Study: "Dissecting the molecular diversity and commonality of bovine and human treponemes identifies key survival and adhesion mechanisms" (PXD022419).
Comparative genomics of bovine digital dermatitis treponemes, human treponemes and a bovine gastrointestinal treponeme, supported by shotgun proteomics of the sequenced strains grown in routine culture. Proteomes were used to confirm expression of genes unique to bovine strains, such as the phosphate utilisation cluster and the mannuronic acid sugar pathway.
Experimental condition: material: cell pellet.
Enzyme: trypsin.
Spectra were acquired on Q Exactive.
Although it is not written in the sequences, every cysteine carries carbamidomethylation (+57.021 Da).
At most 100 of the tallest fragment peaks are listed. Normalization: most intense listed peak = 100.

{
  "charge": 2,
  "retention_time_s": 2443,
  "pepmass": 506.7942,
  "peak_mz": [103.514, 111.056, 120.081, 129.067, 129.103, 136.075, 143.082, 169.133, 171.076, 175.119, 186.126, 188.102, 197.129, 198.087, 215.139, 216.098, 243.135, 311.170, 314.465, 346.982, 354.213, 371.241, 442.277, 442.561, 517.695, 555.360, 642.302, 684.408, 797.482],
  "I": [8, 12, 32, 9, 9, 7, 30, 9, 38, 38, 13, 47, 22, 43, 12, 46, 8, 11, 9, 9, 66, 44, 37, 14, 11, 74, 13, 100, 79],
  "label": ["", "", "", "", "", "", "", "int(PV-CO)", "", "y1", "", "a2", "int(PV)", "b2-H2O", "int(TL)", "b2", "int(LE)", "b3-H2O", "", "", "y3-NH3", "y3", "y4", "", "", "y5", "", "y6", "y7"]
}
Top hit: NTLELAPVR
Conf.: 99%
Modifications: none; Theoretical neutral mass: 1011.5713 Da; Precursor mass error: +2.5 ppm; Backbone bonds with an ion: 6 of 8; Observed mass: 1011.574 Da; Stretches of unproven order: N1-T2, P7-V8